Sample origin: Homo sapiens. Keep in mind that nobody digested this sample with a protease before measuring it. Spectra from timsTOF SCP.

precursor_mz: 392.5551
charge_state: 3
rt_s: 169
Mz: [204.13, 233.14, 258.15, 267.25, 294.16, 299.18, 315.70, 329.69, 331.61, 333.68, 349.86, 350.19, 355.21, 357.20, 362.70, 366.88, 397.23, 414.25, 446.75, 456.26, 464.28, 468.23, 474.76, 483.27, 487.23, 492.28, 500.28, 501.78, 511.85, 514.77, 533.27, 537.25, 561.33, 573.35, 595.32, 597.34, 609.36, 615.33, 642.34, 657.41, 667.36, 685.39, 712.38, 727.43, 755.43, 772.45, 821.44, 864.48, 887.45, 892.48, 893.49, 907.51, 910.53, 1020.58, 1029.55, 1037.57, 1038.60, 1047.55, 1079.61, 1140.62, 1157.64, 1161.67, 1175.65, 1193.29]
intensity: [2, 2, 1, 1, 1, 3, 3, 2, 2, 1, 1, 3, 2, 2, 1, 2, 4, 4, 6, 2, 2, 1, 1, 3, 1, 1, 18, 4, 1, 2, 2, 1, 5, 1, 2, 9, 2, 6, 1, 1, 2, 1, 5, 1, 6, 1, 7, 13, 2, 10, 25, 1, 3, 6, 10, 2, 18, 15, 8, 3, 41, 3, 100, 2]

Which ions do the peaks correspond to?
b3++ = 204.13, b2-H2O = 233.14, b6++ = 329.69, y3 = 355.21, b8++ = 446.75, b4 = 464.28, b5 = 561.33, y5 = 615.33, y6 = 712.38, b7 = 821.44, a8 = 864.48, b8 = 892.48, b9 = 1029.55, y9 = 1038.60, p = 1175.65

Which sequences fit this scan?
HIRGPPYAHK
Posterior probability: 99%

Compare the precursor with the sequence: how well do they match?
Calculated m/z 392.5526 implies an error of +6.4 ppm.

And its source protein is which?
Dolichyl-diphosphooligosaccharide--protein glycosyltransferase subunit MAGT1 (MAGT1, Q9H0U3), residues 238 to 247 (other genes whose proteins hold it: 1).

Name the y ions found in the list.
y3, y5, y6 and y9.

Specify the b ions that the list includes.
b3, b4, b5, b6, b7, b8 and b9.